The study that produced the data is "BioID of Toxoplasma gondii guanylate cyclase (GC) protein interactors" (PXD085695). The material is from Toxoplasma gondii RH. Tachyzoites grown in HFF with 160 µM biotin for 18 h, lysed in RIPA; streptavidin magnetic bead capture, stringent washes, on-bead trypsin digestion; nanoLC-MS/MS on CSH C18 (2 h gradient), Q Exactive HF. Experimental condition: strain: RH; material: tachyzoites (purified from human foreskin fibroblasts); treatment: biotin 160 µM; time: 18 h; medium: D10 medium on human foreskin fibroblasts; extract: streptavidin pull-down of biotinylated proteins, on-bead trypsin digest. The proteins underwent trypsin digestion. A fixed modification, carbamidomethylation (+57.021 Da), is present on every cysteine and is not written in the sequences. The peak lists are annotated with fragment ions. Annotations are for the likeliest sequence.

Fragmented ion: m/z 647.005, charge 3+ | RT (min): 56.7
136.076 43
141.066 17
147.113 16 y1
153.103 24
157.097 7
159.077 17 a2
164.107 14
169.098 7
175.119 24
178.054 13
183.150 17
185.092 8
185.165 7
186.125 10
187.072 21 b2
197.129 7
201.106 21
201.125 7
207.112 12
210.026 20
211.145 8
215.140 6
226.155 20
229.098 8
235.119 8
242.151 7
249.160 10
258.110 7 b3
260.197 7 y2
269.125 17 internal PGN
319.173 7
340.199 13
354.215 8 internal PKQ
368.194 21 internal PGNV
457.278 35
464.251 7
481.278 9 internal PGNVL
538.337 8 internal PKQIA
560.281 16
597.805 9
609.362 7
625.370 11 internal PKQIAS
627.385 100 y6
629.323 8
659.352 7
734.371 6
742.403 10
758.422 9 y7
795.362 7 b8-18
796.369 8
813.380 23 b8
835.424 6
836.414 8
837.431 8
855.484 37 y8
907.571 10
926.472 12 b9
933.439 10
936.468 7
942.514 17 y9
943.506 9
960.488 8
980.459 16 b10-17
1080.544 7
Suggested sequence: ADASDPKQIASPMPGNVLK
Match confidence: 99%
Modified residues: none
Elemental formula: C83H139N23O28S
Calculated monoisotopic mass: 1937.9881 Da
Bonds covered: 10 of 18
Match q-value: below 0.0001
Source protein: pyruvate carboxylase (BN1205_032410, V4YQK1)
Protein positions: 1317-1335
Precursor neutral mass: 1937.993 Da